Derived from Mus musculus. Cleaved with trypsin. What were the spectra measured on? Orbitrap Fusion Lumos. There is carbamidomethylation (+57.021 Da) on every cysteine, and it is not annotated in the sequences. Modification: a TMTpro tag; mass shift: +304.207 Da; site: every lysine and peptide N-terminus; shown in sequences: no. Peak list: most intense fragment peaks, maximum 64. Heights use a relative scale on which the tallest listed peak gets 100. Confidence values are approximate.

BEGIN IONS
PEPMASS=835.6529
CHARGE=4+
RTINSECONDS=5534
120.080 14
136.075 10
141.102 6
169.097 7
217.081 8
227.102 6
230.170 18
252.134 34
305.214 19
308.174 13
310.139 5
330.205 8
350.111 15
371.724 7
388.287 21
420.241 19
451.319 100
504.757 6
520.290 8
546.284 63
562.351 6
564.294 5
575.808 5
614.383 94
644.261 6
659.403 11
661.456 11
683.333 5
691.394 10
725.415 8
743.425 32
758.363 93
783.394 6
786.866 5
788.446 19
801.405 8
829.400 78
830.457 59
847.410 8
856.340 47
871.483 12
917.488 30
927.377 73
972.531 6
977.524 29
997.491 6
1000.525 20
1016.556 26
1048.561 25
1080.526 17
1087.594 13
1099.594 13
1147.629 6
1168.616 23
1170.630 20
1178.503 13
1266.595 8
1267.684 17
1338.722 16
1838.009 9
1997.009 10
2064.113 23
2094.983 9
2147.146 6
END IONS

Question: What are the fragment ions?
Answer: 451.319 -> y1, 614.383 -> y2, 743.425 -> y3, 830.457 -> y4, 977.524 -> y5, 1048.561 -> y6, 1147.629 -> y7, 1838.009 -> y10, 2064.113 -> y12, 420.241 -> b1, 644.261 -> b3, 856.340 -> b5, 927.377 -> b6, 725.415 -> y3-H2O, 2147.146 -> y13-H3PO4, 546.284 -> b3-H3PO4, 758.363 -> b5-H3PO4, 829.400 -> b6-H3PO4, 997.491 -> b8-H3PO4, 1178.503 -> b9-H3PO4, 2094.983 -> b14-H3PO4, 141.102 -> internal AP-CO, 169.097 -> internal AP, 217.081 -> internal SE, 227.102 -> internal PE, 350.111 -> internal PAT(+79.97), 562.351 -> internal EK, 659.403 -> internal PEK, 691.394 -> internal EKE, 788.446 -> internal PEKE, 917.488 -> internal PEKEE, 1016.556 -> internal PEKEEV, 120.080 -> F immonium, 136.075 -> Y immonium, 305.214 -> whole tag

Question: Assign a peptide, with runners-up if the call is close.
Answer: DGS(+79.97)PDAPAT(+79.97)PEKEEVAFSEYK (firm, 99%)

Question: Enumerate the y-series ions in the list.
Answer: y1, y2, y3, y4, y5, y6, y7, y10 and y12.

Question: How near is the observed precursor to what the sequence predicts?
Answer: Theoretical m/z 835.6527; mass error +0.2 ppm.